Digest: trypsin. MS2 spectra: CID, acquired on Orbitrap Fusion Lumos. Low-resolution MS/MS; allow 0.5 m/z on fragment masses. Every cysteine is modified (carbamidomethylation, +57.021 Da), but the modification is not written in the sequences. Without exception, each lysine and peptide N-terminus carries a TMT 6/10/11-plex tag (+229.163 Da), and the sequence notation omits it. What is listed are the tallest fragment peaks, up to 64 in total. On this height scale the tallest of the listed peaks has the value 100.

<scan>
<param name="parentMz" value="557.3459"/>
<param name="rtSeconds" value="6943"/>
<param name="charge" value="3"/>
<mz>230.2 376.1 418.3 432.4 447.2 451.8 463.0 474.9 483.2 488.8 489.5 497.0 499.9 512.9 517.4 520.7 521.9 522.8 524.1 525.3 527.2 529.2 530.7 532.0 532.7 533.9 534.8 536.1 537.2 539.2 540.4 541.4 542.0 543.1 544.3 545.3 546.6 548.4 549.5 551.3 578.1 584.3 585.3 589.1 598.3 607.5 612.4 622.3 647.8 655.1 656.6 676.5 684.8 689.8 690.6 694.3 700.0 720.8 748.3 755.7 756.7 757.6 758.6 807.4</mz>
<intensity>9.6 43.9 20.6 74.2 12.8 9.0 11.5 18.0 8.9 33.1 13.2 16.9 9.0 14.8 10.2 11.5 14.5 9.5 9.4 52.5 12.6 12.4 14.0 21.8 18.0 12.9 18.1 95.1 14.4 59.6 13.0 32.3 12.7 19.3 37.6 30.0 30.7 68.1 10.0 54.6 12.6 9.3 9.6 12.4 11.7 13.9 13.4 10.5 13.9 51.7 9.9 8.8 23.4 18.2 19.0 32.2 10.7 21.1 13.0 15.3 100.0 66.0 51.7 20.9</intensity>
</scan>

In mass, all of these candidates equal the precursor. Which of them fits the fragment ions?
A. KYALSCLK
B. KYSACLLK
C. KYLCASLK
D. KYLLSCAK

(D)

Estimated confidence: near certain
Peak assignments: y1 376.1, b3++ 432.4, y2 447.2, b4++ 488.8, p-H2O+++ 551.3, y3 607.5, b6++ 612.4, b7++ 647.8, y4 694.3, y5 807.4